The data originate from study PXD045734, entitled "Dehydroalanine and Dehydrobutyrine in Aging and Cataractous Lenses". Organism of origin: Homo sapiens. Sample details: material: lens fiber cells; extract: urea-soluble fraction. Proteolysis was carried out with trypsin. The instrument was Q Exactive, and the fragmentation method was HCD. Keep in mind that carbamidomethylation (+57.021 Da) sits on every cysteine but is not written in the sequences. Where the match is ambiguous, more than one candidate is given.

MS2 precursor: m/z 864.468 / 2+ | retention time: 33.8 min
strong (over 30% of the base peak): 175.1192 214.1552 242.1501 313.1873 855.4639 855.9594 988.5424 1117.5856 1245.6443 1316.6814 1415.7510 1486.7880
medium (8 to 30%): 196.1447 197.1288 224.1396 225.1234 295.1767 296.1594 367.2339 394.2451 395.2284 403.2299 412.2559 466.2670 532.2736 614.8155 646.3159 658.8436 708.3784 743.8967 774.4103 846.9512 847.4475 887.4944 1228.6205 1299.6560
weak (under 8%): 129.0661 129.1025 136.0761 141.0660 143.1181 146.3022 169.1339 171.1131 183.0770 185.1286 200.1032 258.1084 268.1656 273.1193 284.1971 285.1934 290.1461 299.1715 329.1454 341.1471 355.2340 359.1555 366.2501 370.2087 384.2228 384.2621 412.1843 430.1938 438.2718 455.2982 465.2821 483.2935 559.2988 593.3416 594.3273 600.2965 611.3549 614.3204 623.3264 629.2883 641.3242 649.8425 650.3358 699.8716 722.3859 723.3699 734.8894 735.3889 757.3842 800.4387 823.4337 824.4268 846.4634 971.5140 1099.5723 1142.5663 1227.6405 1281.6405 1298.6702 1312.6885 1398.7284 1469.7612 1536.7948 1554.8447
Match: QLAVAQQ[Deamidated]TLKNELDR
Confidence: near certain
Chemical formula: C73H126N22O26; Theoretical neutral mass: 1726.9214 Da; Matched intensity: 88%; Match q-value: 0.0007; From protein: Filensin (BFSP1, Q12934); Position in protein: 294-308; Organism: Homo sapiens; Observed mass: 1726.921 Da
Annotation:
  175.1192 y1
  290.1461 y2
  403.2299 y3
  532.2736 y4
  646.3159 y5
  774.4103 y6
  887.4944 y7
  988.5424 y8
  1117.5856 y9
  559.2988 y9++
  1245.6443 y10
  623.3264 y10++
  1316.6814 y11
  658.8436 y11++
  1415.7510 y12
  708.3784 y12++
  1486.7880 y13
  743.8967 y13++
  800.4387 y14++
  242.1501 b2
  313.1873 b3
  412.2559 b4
  483.2935 b5
  611.3549 b6
  273.1193 y2-NH3
  629.2883 y5-NH3
  757.3842 y6-NH3
  971.5140 y8-NH3
  1099.5723 y9-H2O
  1227.6405 y10-H2O
  1228.6205 y10-NH3
  614.3204 y10-H2O++
  614.8155 y10-NH3++
  1298.6702 y11-H2O
  1299.6560 y11-NH3
  649.8425 y11-H2O++
  650.3358 y11-NH3++
  1398.7284 y12-NH3
  699.8716 y12-NH3++
  1469.7612 y13-NH3
  734.8894 y13-H2O++
  735.3889 y13-NH3++
  224.1396 b2-H2O
  225.1234 b2-NH3
  295.1767 b3-H2O
  296.1594 b3-NH3
  394.2451 b4-H2O
  395.2284 b4-NH3
  465.2821 b5-H2O
  466.2670 b5-NH3
  593.3416 b6-H2O
  594.3273 b6-NH3
  722.3859 b7-H2O
  723.3699 b7-NH3
  823.4337 b8-H2O
  1536.7948 b14-NH3
  214.1552 a2
  285.1934 a3
  384.2621 a4
  455.2982 a5
  855.4639 precursor-H2O++
  855.9594 precursor-NH3++
  143.1181 internal AV-CO
  171.1131 internal AV
  185.1286 internal LA
  200.1032 internal AQ
  258.1084 internal QQ[Deamidated]
  284.1971 internal LAV
  299.1715 internal VAQ
  329.1454 internal AQQ[Deamidated]
  341.1471 internal QQ[Deamidated]T-H2O
  355.2340 internal LAVA
  359.1555 internal QQ[Deamidated]T
  370.2087 internal AVAQ
  430.1938 internal AQQ[Deamidated]T